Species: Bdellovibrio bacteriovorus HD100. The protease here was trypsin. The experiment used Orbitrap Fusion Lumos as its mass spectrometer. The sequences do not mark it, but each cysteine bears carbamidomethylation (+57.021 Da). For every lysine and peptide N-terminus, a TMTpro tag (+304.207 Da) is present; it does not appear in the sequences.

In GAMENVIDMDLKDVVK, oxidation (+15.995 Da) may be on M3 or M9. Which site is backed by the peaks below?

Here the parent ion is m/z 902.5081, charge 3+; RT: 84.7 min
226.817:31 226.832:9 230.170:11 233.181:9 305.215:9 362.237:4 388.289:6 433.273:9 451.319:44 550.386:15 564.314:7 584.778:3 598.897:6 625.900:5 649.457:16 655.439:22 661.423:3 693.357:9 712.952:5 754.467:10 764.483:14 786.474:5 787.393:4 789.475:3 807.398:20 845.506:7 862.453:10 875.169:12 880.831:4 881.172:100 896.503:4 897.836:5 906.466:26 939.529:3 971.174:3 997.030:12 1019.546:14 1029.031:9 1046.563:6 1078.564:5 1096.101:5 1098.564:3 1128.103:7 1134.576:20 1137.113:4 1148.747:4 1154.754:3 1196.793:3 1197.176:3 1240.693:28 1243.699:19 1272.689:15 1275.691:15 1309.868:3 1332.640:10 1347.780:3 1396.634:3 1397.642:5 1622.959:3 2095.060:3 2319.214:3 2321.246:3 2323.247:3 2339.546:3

So it is M9: GAMENVIDM[Oxidation]DLKDVVK. b5 at 807.398, b6 at 906.466 and b8 at 1134.576 can be explained by M9 but not by M3.

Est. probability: 99%
Peak identities: 451.319 = y1 | 550.386 = y2 | 649.457 = y3 | 764.483 = y4 | 1196.793 = y5 | 598.897 = y5^2 | 1309.868 = y6 | 655.439 = y6^2 | 712.952 = y7^2 | 786.474 = y8^2 | 1137.113 = y14^2 | 362.237 = b1 | 433.273 = b2 | 564.314 = b3 | 693.357 = b4 | 807.398 = b5 | 906.466 = b6 | 1019.546 = b7 | 1134.576 = b8 | 1396.634 = b10 | 1029.031 = b13^2 | 1078.564 = b14^2 | 1128.103 = b15^2 | 754.467 = y8-CH4SO^2 | 1622.959 = y9-CH4SO | 1332.640 = b10-CH4SO | 881.172 = precursor-CH4SO^3 | 896.503 = precursor-H2O^3 | 661.423 = internal DLK | 305.215 = tag ion | 1397.642 = b10 13C